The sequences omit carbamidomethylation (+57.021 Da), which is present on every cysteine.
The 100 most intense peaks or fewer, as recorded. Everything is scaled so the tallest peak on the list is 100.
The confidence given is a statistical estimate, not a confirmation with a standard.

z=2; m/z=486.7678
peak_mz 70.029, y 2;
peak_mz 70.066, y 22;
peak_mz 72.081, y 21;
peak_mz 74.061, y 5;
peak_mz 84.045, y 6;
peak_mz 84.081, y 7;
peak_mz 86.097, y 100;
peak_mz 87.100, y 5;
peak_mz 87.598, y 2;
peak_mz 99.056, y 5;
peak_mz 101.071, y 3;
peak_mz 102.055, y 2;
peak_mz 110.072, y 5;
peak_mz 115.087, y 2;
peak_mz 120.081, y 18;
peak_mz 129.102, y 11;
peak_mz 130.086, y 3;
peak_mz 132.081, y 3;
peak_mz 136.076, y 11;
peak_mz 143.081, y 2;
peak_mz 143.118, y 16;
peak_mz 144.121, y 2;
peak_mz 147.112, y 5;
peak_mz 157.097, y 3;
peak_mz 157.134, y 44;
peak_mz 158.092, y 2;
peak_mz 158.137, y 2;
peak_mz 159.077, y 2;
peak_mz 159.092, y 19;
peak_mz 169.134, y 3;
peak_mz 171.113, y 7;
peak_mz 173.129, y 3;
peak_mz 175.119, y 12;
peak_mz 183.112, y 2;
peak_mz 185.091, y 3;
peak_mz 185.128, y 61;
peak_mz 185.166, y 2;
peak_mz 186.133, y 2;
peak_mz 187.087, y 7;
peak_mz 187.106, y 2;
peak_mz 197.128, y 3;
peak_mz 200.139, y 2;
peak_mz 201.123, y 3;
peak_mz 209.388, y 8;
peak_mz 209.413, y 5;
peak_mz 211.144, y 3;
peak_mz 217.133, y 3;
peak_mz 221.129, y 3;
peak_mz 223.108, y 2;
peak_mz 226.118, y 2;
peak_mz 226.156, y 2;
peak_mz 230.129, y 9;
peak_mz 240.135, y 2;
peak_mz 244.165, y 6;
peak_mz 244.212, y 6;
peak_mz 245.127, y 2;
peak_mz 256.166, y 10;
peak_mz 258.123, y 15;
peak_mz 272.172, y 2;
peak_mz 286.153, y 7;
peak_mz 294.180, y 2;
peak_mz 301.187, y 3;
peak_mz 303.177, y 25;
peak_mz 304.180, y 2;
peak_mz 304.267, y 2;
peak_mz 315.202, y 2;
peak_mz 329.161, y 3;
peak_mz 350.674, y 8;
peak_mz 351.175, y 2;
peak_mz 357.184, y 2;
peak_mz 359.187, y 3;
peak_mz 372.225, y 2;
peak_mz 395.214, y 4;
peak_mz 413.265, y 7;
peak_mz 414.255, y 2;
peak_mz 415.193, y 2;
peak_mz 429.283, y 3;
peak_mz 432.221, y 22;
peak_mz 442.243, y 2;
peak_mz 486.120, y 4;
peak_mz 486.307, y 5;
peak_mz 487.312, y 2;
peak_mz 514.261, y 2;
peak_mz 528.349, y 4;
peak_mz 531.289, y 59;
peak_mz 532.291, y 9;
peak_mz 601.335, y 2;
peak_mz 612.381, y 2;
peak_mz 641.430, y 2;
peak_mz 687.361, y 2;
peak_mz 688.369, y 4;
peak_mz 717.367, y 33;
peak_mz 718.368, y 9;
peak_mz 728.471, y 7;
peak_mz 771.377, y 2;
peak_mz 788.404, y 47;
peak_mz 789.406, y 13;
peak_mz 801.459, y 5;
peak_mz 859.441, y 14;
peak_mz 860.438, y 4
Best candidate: LAAWVEQR [99%]
Chemical formula: C44H69N13O12
Calculated monoisotopic mass: 971.5189 Da
Mass error: +2.2 ppm
Bond coverage: 7 of 7
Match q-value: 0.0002
Protein match: Alpha-1,4 glucan phosphorylase (TGGT1_310670, S7UT34)
Protein positions: 593-600
What each peak is: 72.081: immonium V, 84.045: immonium E-H2O, 86.097: immonium L/I, 87.100: immonium L/I 13C, 101.071: immonium Q, 102.055: immonium E, 115.087: int. AA-CO, 143.081: int. AA, 157.134: a2, 158.092: y1-NH3, 158.137: a2 13C, 159.092: immonium W, 175.119: y1, 185.128: b2, 186.133: b2 13C, 230.129: int. AW-CO, 256.166: b3, 258.123: int. AW, 286.153: y2-NH3, 303.177: y2, 304.180: y2 13C, 329.161: int. AAW, 350.674: y5-NH3 2+, 351.175: y5-NH3 2+ 13C, 359.187: y5 2+, 415.193: y3-NH3, 432.221: y3, 442.243: b4, 514.261: y4-NH3, 531.289: y4, 532.291: y4 13C, 717.367: y5, 718.368: y5 13C, 771.377: y6-NH3, 788.404: y6, 789.406: y6 13C, 859.441: y7, 860.438: y7 13C

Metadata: The specimen is from Toxoplasma gondii GT1. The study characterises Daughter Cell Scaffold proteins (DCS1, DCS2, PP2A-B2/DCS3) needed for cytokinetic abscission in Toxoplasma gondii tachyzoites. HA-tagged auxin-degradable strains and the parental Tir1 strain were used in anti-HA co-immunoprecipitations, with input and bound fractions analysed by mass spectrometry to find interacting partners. The digestion used trypsin. Data were collected on Q Exactive.